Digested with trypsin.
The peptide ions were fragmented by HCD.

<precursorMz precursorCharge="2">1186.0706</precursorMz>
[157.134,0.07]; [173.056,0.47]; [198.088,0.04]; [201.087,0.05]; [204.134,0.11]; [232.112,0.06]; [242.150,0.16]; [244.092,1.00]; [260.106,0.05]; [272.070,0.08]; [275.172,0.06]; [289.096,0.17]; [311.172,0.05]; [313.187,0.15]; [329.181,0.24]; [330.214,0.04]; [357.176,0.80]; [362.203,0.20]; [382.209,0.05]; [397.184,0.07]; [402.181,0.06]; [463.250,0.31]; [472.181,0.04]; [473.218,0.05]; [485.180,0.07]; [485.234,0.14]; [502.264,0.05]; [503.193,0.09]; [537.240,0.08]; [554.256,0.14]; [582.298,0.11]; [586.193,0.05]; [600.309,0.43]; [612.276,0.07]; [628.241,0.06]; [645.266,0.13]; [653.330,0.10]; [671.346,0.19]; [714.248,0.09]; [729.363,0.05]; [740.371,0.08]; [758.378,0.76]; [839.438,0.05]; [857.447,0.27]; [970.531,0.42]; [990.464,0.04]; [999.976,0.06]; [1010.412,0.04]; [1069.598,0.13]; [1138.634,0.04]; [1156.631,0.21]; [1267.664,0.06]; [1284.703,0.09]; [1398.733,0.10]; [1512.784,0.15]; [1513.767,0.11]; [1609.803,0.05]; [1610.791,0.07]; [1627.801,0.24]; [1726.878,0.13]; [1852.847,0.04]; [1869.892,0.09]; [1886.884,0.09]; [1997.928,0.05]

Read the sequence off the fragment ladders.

Neutral mass 2370.127 Da (precursor m/z 1186.0706, 2+).

Starting from water plus a proton (19.018), the y series reads from the C-terminus:
y2 204.134: +185.116 = perhaps G + K (order unknown)
y3 275.172: +71.038 = A
y4 362.203: +87.031 = S
y5 463.250: +101.047 = T
y6 600.309: +137.059 = H
y7 671.346: +71.037 = A
y8 758.378: +87.032 = S
y9 857.447: +99.069 = V
y10 970.531: +113.084 = L/I
y11 1069.598: +99.067 = V
y12 1156.631: +87.033 = S
y14 1398.733: +242.102 = perhaps N + Q (order unknown)
y15 1512.784: +114.051 = N
y16 1627.801: +115.017 = D
y17 1726.878: +99.077 = V
Beyond the last y ion, up to the whole peptide (MH+): 644.26 = an unresolved gap

The b-ion series, read from the N-terminus, with a start of 1.007 (one proton):
b ion 173.056: +172.049 = perhaps D + G (order unknown)
b ion 244.092: +71.036 = A
b ion 357.176: +113.084 = L/I
b ion 485.234: +128.058 = Q
b ion 645.266: +160.032 = C(+57.02)

The steps fix [gap 172.049]ALQC[+57.0215]VDN[gap 242.102]SVLVSAHTSA[gap 185.116], where a mass stands for residues that they leave open. Each L may be isoleucine.

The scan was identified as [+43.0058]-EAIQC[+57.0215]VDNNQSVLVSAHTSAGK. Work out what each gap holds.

- [+43.0058]-E: calculated 172.048, observed 172.049
- NQ: calculated 242.102, observed 242.102
- GK: calculated 185.116, observed 185.116
Whole peptide: calculated 2370.123 Da, measured 2370.127.

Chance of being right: 0.99
Marked peaks:
173.056,b1
204.134,y2
232.112,int C[+57.0215]V-CO
242.150,int IQ
244.092,b2
260.106,int C[+57.0215]V
275.172,y3
289.096,int QC[+57.0215]
313.187,int AIQ
329.181,a3
357.176,b3
362.203,y4
397.184,int SAHT
402.181,int IQC[+57.0215]
463.250,y5
472.181,int DNNQ
473.218,int AIQC[+57.0215]
485.234,b4
503.193,int QC[+57.0215]VD
582.298,y6-H2O
600.309,y6
628.241,b5-NH3
645.266,b5
653.330,y7-H2O
671.346,y7
740.371,y8-H2O
758.378,y8
839.438,y9-H2O
857.447,y9
970.531,y10
1069.598,y11
1156.631,y12
1267.664,y13-NH3
1398.733,y14
1512.784,y15
1609.803,y16-H2O
1627.801,y16
1726.878,y17
1886.884,y18
1997.928,y19-NH3